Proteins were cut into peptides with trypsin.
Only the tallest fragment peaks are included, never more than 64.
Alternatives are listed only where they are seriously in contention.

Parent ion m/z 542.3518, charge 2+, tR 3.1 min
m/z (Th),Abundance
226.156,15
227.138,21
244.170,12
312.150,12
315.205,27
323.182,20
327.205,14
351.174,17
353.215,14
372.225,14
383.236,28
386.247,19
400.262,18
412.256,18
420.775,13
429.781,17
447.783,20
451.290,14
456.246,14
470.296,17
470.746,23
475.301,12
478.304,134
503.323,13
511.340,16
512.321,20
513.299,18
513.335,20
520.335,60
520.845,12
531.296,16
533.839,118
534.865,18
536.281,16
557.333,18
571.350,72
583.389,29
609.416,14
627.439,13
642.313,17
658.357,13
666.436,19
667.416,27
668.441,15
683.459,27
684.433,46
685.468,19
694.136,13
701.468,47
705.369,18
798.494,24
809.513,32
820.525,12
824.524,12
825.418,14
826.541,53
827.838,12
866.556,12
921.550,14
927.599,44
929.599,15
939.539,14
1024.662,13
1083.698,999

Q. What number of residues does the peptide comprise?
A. 9 amino acid residues.

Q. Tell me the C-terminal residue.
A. Lysine, written K.

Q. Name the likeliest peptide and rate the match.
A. RTTVLIRPK
Match confidence: 0.99

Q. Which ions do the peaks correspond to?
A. [(227.138, "y2-NH3"), (383.236, "y3-NH3"), (400.262, "y3"), (412.256, "b7-NH3++"), (420.775, "b7++"), (533.839, "p-NH3++"), (571.350, "b5"), (684.433, "b6"), (809.513, "y7-NH3"), (826.541, "y7"), (927.599, "y8")]

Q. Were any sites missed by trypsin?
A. Yes, 1; the enzyme did not cut after R1.

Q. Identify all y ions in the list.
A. y3, y7 and y8.

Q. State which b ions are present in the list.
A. b5, b6 and b7.